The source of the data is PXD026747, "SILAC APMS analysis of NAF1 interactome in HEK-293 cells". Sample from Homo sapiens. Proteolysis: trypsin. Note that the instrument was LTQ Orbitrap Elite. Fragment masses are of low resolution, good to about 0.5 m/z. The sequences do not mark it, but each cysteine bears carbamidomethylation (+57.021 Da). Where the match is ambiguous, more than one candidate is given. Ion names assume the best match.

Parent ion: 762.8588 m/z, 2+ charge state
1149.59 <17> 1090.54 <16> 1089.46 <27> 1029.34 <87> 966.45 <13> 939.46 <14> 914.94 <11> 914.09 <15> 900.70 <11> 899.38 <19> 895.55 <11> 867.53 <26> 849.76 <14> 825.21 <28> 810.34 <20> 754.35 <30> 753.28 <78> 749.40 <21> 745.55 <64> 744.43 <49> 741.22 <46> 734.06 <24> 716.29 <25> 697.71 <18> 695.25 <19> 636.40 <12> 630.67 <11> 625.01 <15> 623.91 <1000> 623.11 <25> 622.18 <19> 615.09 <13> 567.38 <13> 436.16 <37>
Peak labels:
  436.16 y4
  623.91 y12^2+
  1089.46 b10
  1090.54 b10 M+1
Ranking:
* YDPPLEDGAMPSAR(+6) | almost certain
Mass error: +0.6 ppm
Explained intensity: 58%
Bond coverage: 2 of 13
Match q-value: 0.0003
Organism: Homo sapiens
Neutral mass: 1523.703 Da
Order not fixed by the main ion series: Y1-D2, P3-M10, P11-R14